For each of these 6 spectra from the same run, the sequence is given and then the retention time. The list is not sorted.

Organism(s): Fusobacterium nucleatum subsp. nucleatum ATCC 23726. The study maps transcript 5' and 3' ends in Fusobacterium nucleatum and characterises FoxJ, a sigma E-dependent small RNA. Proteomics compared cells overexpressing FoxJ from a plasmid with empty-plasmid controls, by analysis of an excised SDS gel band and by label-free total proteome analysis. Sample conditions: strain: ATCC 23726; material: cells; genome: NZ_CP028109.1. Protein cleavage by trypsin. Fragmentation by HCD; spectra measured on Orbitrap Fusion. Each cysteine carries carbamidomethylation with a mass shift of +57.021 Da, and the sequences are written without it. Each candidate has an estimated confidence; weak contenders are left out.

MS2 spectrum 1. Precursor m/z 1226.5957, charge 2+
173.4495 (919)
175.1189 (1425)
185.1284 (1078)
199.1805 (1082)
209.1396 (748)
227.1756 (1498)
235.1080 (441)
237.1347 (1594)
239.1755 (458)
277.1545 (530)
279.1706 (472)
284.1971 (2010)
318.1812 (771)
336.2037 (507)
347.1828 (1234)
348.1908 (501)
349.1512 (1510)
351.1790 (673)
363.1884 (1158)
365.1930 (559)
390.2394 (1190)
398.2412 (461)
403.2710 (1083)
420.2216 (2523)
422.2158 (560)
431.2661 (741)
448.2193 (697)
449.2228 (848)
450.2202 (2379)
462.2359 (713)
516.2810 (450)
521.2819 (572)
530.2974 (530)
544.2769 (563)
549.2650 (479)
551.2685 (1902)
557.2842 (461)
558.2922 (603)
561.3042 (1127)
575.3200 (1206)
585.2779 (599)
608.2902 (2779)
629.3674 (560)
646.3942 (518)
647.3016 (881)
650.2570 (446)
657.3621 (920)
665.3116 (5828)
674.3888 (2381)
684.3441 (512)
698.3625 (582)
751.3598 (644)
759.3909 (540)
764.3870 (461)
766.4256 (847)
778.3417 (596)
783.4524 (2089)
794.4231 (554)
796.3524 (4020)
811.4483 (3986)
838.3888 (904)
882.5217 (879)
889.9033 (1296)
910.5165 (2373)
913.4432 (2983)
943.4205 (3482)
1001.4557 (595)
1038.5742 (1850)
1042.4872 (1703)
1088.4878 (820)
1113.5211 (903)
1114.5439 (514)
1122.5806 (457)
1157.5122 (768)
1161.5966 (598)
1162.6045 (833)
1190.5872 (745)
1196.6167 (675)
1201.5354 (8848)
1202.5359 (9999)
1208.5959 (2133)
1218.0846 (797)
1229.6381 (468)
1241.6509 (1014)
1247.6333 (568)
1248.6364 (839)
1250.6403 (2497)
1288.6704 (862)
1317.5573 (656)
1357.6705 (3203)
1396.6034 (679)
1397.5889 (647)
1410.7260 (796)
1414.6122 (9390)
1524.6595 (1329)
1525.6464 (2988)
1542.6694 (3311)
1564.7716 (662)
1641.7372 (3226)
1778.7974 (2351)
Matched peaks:
mz,ion
175.1189,y(1) +R
420.2216,y(4) +SGT
549.2650,y(5) +E
751.3598,y(7) +TT
838.3888,y(8) +S
1001.4557,y(9) +Y
1088.4878,y(10) +S
1202.5359,y(11) +N
1317.5573,y(12) +D
1414.6122,y(13) +P
1542.6694,y(14) +Q
1641.7372,y(15) +V
1778.7974,y(16) +H
889.9033,y(16) 2+
227.1756,b(2) +IL
390.2394,b(3) +Y
575.3200,b(5) +AN
674.3888,b(6) +V
811.4483,b(7) +H
910.5165,b(8) +V
1038.5742,b(9) +Q
1396.6034,y(13)-H2O
1397.5889,y(13)-NH3
1524.6595,y(14)-H2O
1525.6464,y(14)-NH3
558.2922,b(5)-NH3
657.3621,b(6)-NH3
794.4231,b(7)-NH3
199.1805,a(2)
646.3942,a(6)
783.4524,a(7)
882.5217,a(8)
1218.0846,precursor-NH3 2+
209.1396,internal VH-CO
235.1080,internal YA
237.1347,internal VH
277.1545,internal LY
336.2037,internal VHV
348.1908,internal LYA
349.1512,internal YAN
351.1790,internal NVH
365.1930,internal HVQ
422.2158,internal ANVH
448.2193,internal YANV
462.2359,internal LYAN
Likeliest peptide: ILYANVHVQPDNSYSTTESGTR, probability 99%
Eluted at 66.2 min

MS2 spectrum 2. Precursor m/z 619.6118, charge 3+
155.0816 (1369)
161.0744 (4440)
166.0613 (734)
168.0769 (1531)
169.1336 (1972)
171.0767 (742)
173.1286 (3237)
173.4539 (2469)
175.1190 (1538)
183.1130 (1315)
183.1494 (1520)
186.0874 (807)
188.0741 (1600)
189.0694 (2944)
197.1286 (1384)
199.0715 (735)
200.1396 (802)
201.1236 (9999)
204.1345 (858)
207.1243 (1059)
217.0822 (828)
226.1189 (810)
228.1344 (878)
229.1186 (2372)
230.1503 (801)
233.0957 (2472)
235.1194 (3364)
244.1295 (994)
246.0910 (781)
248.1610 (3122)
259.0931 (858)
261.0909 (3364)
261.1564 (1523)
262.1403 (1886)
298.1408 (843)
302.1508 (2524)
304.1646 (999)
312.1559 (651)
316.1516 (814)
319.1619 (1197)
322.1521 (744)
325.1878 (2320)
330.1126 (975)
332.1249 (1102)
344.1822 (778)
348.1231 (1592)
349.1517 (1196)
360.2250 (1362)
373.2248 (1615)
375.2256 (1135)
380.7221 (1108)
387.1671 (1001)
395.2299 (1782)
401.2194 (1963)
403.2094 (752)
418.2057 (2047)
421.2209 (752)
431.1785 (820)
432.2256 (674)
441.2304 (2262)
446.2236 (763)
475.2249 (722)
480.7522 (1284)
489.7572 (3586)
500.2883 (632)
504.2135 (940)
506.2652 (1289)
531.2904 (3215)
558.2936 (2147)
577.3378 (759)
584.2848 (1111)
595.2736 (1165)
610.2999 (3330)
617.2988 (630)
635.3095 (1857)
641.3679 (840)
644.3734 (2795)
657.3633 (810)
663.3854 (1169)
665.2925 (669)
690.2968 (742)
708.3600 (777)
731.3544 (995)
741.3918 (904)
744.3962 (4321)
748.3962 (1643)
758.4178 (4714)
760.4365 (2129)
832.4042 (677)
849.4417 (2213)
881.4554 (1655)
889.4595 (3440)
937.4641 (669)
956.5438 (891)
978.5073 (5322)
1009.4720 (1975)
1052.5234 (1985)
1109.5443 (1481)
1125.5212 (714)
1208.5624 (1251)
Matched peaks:
mz,ion
248.1610,y(2) +TK
395.2299,y(3) +F
558.2936,y(4) +Y
657.3633,y(5) +V
744.3962,y(6) +S
881.4554,y(7) +H
441.2304,y(7) 2+
978.5073,y(8) +P
489.7572,y(8) 2+
1208.5624,y(10) +DD
189.0694,b(2) +GM
230.1503,y(2)-H2O
432.2256,y(7)-H2O 2+
480.7522,y(8)-H2O 2+
161.0744,a(2)
298.1408,internal SLD-H2O
316.1516,internal SLD
322.1521,internal PHS
330.1126,internal MES-H2O
348.1231,internal MES
421.2209,internal PHSV
431.1785,internal SLDD
584.2848,internal PHSVY
731.3544,internal PHSVYF
Likeliest peptide: GMMESLDDPHSVYFTK, probability 99%
Looks chimeric with: QGYMNLLNER (2+, m/z 619.30): y(1) 175.1190, b(2) 186.0874, y(2) 304.1646, b(3) 349.1517, y(3) 418.2057, y(4) 531.2904, y(5) 644.3734, y(6) 758.4178, y(7) 889.4595, y(8) 1052.5234, y(9) 1109.5443
Eluted at 81.4 min

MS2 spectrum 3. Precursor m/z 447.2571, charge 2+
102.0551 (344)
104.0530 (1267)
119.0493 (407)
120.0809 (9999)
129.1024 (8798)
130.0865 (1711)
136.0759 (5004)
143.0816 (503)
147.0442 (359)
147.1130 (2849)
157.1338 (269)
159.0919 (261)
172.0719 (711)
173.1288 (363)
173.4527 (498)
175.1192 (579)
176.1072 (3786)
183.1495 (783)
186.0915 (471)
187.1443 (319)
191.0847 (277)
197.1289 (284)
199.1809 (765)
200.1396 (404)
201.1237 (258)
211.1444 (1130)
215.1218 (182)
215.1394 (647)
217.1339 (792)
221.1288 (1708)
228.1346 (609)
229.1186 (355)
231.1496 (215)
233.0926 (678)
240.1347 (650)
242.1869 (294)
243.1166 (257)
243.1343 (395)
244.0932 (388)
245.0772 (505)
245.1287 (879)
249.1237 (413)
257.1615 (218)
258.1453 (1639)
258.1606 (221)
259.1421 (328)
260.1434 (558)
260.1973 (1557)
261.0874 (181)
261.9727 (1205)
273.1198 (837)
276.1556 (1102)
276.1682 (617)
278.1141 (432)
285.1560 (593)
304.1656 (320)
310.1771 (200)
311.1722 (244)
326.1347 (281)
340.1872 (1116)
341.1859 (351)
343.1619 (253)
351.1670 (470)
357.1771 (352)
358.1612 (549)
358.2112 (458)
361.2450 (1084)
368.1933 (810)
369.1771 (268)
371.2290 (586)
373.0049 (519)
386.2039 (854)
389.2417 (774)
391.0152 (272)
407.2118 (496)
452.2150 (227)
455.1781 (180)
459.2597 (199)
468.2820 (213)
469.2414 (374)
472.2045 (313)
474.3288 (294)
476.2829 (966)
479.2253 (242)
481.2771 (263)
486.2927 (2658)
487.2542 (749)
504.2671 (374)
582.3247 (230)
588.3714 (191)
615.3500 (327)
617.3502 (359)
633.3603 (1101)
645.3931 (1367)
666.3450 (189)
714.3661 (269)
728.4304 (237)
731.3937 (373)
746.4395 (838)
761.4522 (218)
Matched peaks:
mz,ion
147.1130,y(1) +K
260.1973,y(2) +L
361.2450,y(3) +T
474.3288,y(4) +L
588.3714,y(5) +N
645.3931,y(6) +G
746.4395,y(7) +T
249.1237,b(2) +FT
129.1024,y(1)-H2O
130.0865,y(1)-NH3
242.1869,y(2)-H2O
728.4304,y(7)-H2O
221.1288,a(2)
273.1198,internal TGN
285.1560,internal GNL
386.2039,internal TGNL
120.0809,F immonium
Likeliest peptide: FTGNLTLK, probability 99%
Looks chimeric with: MKFPLEK (2+, m/z 446.75): b(2) 260.1434, y(2) 276.1556, y(3) 389.2417, b(3) 407.2118, y(4) 486.2927, b(4) 504.2671, b(5) 617.3502, y(5) 633.3603, y(6) 761.4522
Eluted at 61.9 min

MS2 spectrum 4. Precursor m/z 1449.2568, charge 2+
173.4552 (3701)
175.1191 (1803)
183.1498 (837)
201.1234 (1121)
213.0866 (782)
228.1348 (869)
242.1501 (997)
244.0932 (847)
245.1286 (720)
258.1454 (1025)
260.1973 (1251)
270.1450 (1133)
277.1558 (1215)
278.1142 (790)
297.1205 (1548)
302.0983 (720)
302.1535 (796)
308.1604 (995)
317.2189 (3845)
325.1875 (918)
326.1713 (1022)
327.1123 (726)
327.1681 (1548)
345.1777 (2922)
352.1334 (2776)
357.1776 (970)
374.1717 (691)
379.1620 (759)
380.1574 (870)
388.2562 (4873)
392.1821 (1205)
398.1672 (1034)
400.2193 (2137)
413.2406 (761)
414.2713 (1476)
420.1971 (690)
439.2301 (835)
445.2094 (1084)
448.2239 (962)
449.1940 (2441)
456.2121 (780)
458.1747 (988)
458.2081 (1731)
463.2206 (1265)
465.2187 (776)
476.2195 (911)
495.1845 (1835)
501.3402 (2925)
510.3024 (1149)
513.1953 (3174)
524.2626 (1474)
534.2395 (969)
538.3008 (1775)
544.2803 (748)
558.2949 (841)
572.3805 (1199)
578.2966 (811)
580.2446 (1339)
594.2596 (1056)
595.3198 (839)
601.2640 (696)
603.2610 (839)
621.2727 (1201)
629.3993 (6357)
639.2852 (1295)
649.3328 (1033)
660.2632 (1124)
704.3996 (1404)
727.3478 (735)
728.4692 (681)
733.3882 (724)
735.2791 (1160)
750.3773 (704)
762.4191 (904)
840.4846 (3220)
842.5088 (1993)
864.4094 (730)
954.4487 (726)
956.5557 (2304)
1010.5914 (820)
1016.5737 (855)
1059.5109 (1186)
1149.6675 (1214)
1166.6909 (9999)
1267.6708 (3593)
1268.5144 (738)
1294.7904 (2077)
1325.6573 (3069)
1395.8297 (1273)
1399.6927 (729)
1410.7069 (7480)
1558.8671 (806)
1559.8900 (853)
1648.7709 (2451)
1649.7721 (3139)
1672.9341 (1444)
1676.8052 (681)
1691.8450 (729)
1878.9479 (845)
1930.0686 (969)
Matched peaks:
mz,ion
260.1973,y(2) +LK
317.2189,y(3) +G
388.2562,y(4) +A
501.3402,y(5) +L
572.3805,y(6) +A
629.3993,y(7) +G
728.4692,y(8) +V
842.5088,y(9) +N
956.5557,y(10) +N
1166.6909,y(12) +PI
1294.7904,y(13) +K
1395.8297,y(14) +T
1672.9341,y(16) +NY
1930.0686,y(19) +SGI
345.1777,b(4)
476.2195,b(5) +M
639.2852,b(6) +Y
1149.6675,y(12)-NH3
270.1450,b(3)-H2O
327.1681,b(4)-H2O
458.2081,b(5)-H2O
621.2727,b(6)-H2O
448.2239,a(5)
228.1348,internal VGA
242.1501,internal GAL
258.1454,internal SIG
302.1535,internal IGM
325.1875,internal PIN
352.1334,internal GMY
379.1620,internal NYT
392.1821,internal YLD
439.2301,internal PINN
465.2187,internal IGMY
538.3008,internal PINNV
595.3198,internal PINNVG
Likeliest peptide: SSIGMYLDTSGINYTKPINNVGALAGLK, probability 99%
Eluted at 108.3 min

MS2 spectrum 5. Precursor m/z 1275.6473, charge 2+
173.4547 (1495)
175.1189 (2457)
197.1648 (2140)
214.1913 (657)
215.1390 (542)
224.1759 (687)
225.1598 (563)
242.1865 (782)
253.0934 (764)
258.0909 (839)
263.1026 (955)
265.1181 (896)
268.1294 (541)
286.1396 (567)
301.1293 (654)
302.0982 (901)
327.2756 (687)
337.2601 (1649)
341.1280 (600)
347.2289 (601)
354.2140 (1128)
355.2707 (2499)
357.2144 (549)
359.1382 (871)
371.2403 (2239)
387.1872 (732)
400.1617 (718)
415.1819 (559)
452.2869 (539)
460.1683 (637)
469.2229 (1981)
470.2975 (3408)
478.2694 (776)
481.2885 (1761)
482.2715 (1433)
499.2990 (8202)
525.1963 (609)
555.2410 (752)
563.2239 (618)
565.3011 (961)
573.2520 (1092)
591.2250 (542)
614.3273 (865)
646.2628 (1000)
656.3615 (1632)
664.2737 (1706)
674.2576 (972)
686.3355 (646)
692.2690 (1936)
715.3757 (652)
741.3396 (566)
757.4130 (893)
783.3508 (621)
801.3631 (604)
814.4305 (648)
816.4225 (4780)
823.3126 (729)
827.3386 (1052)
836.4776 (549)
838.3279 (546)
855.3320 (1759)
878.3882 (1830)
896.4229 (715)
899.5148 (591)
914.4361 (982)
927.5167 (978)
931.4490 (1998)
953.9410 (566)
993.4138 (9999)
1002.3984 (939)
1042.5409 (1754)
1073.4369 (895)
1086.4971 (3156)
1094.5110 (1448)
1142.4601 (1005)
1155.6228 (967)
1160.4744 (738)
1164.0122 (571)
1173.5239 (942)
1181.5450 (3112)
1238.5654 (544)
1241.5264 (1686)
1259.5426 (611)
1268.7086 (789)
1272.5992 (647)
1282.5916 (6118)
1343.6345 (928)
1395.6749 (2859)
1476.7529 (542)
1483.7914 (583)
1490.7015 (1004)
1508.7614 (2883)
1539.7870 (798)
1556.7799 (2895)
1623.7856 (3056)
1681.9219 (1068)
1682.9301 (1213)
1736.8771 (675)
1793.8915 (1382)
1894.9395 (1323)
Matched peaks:
mz,ion
175.1189,y(1) +R
371.2403,y(3) +PV
499.2990,y(4) +Q
614.3273,y(5) +D
715.3757,y(6) +T
816.4225,y(7) +T
931.4490,y(8) +D
1094.5110,y(9) +Y
1181.5450,y(10) +S
1282.5916,y(11) +T
1395.6749,y(12) +I
1508.7614,y(13) +L
1623.7856,y(14) +D
1736.8771,y(15) +I
1793.8915,y(16) +G
1894.9395,y(17) +T
242.1865,b(2) +KL
355.2707,b(3) +I
470.2975,b(4) +D
656.3615,b(6) +GE
757.4130,b(7) +T
814.4305,b(8) +G
927.5167,b(9) +I
1042.5409,b(10) +D
1155.6228,b(11) +L
1268.7086,b(12) +I
354.2140,y(3)-NH3
481.2885,y(4)-H2O
482.2715,y(4)-NH3
224.1759,b(2)-H2O
225.1598,b(2)-NH3
337.2601,b(3)-H2O
452.2869,b(4)-H2O
214.1913,a(2)
327.2756,a(3)
899.5148,a(9)
215.1390,internal IT
286.1396,internal IDG
302.0982,internal DGE
387.1872,internal TGID
415.1819,internal IDGE
Likeliest peptide: KLIDGETGIDLITSYDTTDQPVR, probability 99%
Eluted at 96.8 min

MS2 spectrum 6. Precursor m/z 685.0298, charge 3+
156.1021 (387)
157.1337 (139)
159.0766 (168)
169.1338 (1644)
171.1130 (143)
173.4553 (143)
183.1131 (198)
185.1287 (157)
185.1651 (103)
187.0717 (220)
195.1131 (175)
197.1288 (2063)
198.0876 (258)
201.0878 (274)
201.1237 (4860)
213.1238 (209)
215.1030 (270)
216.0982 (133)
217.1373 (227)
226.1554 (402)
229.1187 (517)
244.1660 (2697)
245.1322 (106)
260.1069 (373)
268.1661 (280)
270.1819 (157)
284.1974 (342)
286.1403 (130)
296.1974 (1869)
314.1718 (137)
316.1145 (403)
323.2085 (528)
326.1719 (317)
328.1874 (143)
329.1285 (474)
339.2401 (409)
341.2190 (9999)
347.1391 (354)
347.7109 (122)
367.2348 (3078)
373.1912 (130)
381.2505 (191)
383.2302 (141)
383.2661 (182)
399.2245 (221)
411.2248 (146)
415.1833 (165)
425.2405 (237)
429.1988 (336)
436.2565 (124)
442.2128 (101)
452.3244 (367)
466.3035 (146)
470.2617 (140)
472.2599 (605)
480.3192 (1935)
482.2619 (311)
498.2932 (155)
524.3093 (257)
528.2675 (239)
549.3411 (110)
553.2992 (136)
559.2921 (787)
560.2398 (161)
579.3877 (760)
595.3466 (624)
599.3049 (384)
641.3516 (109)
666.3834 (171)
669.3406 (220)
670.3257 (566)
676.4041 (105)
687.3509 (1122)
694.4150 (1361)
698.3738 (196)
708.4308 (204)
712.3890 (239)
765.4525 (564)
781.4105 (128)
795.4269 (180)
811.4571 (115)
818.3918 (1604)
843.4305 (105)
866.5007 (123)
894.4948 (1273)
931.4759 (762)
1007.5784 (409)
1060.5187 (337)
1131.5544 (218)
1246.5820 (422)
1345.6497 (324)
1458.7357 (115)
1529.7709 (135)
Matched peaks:
mz,ion
244.1660,y(2) +PK
341.2190,y(3) +P
171.1130,y(3) 2+
472.2599,y(4) +M
559.2921,y(5) +S
687.3509,y(6) +Q
818.3918,y(7) +M
931.4759,y(8) +L
1060.5187,y(9) +E
1131.5544,y(10) +A
1246.5820,y(11) +D
1345.6497,y(12) +V
1458.7357,y(13) +I
1529.7709,y(14) +A
229.1187,b(2) +DI
326.1719,b(3) +P
425.2405,b(4) +V
524.3093,b(5) +V
595.3466,b(6) +A
708.4308,b(7) +I
226.1554,y(2)-H2O
323.2085,y(3)-H2O
669.3406,y(6)-H2O
670.3257,y(6)-NH3
201.1237,a(2)
157.1337,internal AI-CO
159.0766,internal DA-CO
169.1338,internal PV-CO
185.1287,internal AI
187.0717,internal DA
195.1131,internal PP
197.1288,internal PV
198.0876,internal QS-H2O
201.0878,internal AE
215.1030,internal VD
216.0982,internal QS
217.1373,internal LM-CO
245.1322,internal LM
260.1069,internal MQ
270.1819,internal VVA
284.1974,internal VAI
286.1403,internal VDA
296.1974,internal PVV
314.1718,internal AEL
316.1145,internal DAE
328.1874,internal IVD
329.1285,internal MQS-H2O
347.1391,internal MQS
367.2348,internal PVVA
373.1912,internal LMQ
383.2661,internal VVAI
399.2245,internal AIVD
415.1833,internal VDAE
429.1988,internal DAEL
480.3192,internal PVVAI
579.3877,internal PVVAIV
Likeliest peptide: DIPVVAIVDAELMQSMPPK, probability 99%
Eluted at 132.6 min